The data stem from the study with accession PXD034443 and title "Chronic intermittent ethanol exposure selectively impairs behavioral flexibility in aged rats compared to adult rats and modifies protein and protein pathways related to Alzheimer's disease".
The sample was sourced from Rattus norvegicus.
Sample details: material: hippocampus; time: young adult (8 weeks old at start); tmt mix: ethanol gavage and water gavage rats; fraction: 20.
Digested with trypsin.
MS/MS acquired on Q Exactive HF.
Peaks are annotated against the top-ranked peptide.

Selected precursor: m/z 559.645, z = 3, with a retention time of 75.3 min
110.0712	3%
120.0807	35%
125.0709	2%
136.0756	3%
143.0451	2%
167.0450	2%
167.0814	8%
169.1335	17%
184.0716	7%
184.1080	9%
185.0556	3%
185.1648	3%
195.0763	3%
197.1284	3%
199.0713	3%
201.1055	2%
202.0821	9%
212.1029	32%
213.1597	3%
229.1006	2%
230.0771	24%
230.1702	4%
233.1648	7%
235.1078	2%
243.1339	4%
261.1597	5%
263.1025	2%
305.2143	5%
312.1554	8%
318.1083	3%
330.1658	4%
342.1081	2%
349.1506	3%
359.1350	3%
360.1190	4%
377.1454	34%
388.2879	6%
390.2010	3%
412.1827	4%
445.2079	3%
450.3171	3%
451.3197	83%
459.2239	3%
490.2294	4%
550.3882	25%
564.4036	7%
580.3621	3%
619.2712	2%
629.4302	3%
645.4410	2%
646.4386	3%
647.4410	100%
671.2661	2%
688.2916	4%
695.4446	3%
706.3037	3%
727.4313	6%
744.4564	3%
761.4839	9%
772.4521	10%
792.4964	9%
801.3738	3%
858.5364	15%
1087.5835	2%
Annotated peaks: 120.0807: imm F | 169.1335: PV-CO internal | 184.1080: PN-CO internal | 197.1284: PV internal | 202.0821: a2 | 212.1029: PN internal | 230.0771: b2 | 233.1648: FI-CO internal | 235.1078: DF-CO internal | 243.1339: IE internal | 261.1597: FI internal | 263.1025: DF internal | 305.2143: intact tag | 312.1554: IES-H2O internal | 330.1658: IES internal | 349.1506: a3 | 359.1350: b3-H2O | 360.1190: b3-NH3 | 377.1454: b3 | 390.2010: FIE internal | 451.3197: y1 | 490.2294: b4 | 550.3882: y2 | 619.2712: b5 | 629.4302: y3-H2O | 647.4410: y3 | 688.2916: b6-H2O | 706.3037: b6 | 744.4564: y4-NH3 | 761.4839: y4 | 801.3738: b7-H2O | 858.5364: y5
Interpretation: NDFIESLPNPVK[TMTpro], 99%
Molecular formula: C70[13C]7H122N16[15N]2O23
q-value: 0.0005
Stretches of unproven order: N1-D2